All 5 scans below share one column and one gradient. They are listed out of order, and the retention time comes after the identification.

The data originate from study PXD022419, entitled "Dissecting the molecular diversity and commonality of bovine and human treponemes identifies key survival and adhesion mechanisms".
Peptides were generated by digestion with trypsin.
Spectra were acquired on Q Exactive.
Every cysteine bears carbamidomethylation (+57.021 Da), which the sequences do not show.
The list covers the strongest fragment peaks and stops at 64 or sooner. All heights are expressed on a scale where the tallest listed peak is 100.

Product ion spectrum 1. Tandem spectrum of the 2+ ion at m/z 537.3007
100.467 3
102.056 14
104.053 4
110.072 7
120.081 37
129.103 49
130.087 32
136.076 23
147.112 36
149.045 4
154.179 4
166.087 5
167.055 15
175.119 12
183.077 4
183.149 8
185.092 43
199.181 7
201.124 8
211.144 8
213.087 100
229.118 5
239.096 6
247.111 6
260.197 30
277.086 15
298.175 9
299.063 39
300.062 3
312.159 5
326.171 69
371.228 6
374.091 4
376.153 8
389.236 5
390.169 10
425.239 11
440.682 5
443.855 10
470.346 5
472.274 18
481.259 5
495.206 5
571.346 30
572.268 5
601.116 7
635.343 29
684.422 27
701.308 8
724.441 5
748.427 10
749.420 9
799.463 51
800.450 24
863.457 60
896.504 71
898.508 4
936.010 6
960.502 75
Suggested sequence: IPDIVM(+15.99)ELK (99%)
Matched peaks: y(1) 147.112, y(2) 260.197, y(3) 389.236, y(5) 635.343, y(6) 748.427, y(7) 863.457, y(8) 960.502, b(2) 211.144, b(3) 326.171, y(1)-H2O 129.103, y(1)-NH3 130.087, y(3)-H2O 371.228, y(4)-CH4SO 472.274, y(5)-CH4SO 571.346, y(8)-CH4SO 896.504, a(2) 183.149, a(3) 298.175, int VM(+15.99)E 376.153, int M(+15.99)EL 390.169, int PDIV 425.239, imm(E) 102.056, imm(M) 104.053
Eluted at 53.4 min

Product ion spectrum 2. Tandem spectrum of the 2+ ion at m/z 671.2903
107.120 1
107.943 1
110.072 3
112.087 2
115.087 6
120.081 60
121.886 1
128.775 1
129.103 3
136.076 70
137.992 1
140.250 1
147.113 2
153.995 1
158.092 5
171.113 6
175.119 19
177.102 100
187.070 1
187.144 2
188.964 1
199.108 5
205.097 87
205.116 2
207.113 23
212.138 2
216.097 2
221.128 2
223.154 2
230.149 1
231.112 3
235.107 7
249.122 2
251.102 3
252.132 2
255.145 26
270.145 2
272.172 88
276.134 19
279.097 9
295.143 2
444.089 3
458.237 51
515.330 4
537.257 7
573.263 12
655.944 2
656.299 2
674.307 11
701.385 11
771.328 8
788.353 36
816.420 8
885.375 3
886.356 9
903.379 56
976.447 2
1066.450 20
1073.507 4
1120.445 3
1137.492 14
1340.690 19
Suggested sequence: GFAYDNTDGEPR (99%)
Matched peaks: y(1) 175.119, y(2) 272.172, y(4) 458.237, y(5) 573.263, y(6) 674.307, y(7) 788.353, y(8) 903.379, y(9) 1066.450, b(2) 205.097, b(3) 276.134, y(1)-NH3 158.092, y(2)-NH3 255.145, y(6)-H2O 656.299, y(7)-NH3 771.328, y(8)-H2O 885.375, y(8)-NH3 886.356, y(10)-NH3 1120.445, a(2) 177.102, int GE 187.070, int AY-CO 207.113, int NT 216.097, int AY 235.107, int YD-CO 251.102, int YD 279.097, imm(R-NH3) 112.087, imm(F) 120.081, imm(Y) 136.076
Eluted at 35.4 min

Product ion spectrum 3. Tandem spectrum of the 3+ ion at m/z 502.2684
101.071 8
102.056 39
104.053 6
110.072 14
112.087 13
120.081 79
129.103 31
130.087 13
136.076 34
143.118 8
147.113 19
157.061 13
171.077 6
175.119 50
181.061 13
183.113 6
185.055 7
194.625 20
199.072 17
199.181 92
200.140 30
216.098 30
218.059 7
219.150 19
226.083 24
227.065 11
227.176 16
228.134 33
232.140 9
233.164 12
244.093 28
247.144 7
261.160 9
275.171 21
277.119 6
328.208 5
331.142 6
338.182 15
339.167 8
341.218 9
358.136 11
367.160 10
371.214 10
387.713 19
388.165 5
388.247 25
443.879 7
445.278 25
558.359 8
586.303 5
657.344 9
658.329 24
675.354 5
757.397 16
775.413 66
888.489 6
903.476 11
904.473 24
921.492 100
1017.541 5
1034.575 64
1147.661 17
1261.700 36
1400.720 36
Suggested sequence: NENLIFVATDGRR (99%)
Matched peaks: y(1) 175.119, y(3) 388.247, y(3)^2 194.625, y(6) 675.354, y(6)^2 338.182, y(7)^2 387.713, y(8) 921.492, y(9) 1034.575, y(10) 1147.661, y(11) 1261.700, b(2) 244.093, b(3) 358.136, y(3)-NH3 371.214, y(5)-H2O 586.303, y(6)-H2O 657.344, y(6)-NH3 658.329, y(7)-NH3 757.397, y(8)-H2O 903.476, y(8)-NH3 904.473, y(9)-NH3 1017.541, b(2)-H2O 226.083, b(2)-NH3 227.065, a(2) 216.098, int NL-CO 200.140, int FV-CO 219.150, int NL 228.134, int IF-CO 233.164, int FV 247.144, int IF 261.160, int NLI 341.218, imm(E) 102.056, imm(R-NH3) 112.087, imm(F) 120.081
Further peaks fit a co-eluting peptide: LIGCIGLGAK, 2+, precursor 501.30. Ions: y(1) 147.113, b(2) 227.176, y(3) 275.171, y(5) 445.278, y(6) 558.359, y(8) 775.413
Eluted at 45.4 min

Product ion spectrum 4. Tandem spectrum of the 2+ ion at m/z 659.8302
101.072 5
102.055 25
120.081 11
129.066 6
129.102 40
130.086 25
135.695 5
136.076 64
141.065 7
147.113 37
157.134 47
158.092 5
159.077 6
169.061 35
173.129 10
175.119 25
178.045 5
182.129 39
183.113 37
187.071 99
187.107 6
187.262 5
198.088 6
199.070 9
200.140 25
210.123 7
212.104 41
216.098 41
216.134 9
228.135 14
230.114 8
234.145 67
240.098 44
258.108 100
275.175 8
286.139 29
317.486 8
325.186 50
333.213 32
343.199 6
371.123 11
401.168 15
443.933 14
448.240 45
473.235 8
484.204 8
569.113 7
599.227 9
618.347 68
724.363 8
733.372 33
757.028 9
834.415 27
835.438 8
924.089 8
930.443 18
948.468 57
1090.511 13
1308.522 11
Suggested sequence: EGAINTDGLDVSK (99%)
Matched peaks: y(1) 147.113, y(2) 234.145, y(3) 333.213, y(4) 448.240, y(6) 618.347, y(7) 733.372, y(8) 834.415, y(9) 948.468, b(2) 187.071, b(3) 258.108, y(1)-H2O 129.102, y(1)-NH3 130.086, y(2)-H2O 216.134, b(2)-H2O 169.061, b(3)-H2O 240.098, a(1) 102.055, a(2) 159.077, a(3) 230.114, int GA-CO 101.072, int GA 129.066, int VS 187.107, int NT-H2O 198.088, int IN-CO 200.140, int NT 216.098, int IN 228.135, int DGL 286.139, int DGLD 401.168
Eluted at 39.8 min

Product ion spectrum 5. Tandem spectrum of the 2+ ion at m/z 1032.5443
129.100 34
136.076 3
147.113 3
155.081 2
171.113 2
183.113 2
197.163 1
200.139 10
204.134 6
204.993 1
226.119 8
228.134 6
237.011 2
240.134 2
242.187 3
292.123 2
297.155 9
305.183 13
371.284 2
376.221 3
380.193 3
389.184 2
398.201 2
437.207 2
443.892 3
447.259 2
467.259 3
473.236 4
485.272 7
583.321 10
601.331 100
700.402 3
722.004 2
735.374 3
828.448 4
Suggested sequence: NLKESYIMSGIGAVPGAATGK (99%)
Matched peaks: y(1) 147.113, y(2) 204.134, y(3) 305.183, y(4) 376.221, y(5) 447.259, y(7) 601.331, y(8) 700.402, y(10) 828.448, b(2) 228.134, b(4) 485.272, b(6) 735.374, y(7)-H2O 583.321, b(4)-H2O 467.259, a(2) 200.139, int PG 155.081, int GI 171.113, int PGA 226.119, int LK 242.187, int PGAA 297.155, int IMSG 389.184, int PGAAT 398.201, imm(Y) 136.076
Eluted at 52.3 min